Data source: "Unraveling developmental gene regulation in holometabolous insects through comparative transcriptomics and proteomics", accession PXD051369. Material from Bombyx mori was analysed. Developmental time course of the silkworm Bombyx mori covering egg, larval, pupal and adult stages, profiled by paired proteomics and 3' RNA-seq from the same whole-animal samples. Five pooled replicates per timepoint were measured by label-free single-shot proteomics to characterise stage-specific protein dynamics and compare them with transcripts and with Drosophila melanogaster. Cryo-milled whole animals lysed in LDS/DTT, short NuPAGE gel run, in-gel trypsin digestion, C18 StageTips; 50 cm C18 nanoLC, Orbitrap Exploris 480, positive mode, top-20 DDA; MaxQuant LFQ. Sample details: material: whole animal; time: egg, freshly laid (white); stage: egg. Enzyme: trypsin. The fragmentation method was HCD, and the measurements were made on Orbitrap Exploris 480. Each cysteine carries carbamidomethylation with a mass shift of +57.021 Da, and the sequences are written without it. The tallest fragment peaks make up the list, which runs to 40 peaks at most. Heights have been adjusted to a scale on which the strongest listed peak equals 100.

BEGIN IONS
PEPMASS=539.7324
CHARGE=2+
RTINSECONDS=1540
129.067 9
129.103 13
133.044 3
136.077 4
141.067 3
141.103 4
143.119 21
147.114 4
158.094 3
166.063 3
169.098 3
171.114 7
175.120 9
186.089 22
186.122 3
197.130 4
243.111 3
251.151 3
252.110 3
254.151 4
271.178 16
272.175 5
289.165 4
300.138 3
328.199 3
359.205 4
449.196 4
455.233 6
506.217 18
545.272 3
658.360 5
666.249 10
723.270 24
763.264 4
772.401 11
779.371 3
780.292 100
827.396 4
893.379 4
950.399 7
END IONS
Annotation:
ion	m/z
y1 +R	175.12
y3 +GG	289.17
y4 +C	449.20
y5 +G	506.22
y6 +C	666.25
y7 +G	723.27
y8 +G	780.29
y9 +L	893.38
y10 +G	950.40
b2 +GA	129.07
b3 +G	186.09
y8-17	763.26
a3	158.09
GL-28 internal	143.12
GL internal	171.11
imm. C(cam)	133.04
Interpretation: GAGLGGCGCGGR
How sure: very high, 99%
Also possible: none close
Modified residues: only the fixed ones; Chemical formula: C39H67N17O15S2; Theoretical neutral mass: 1077.4444 Da; Intensity explained: 68%; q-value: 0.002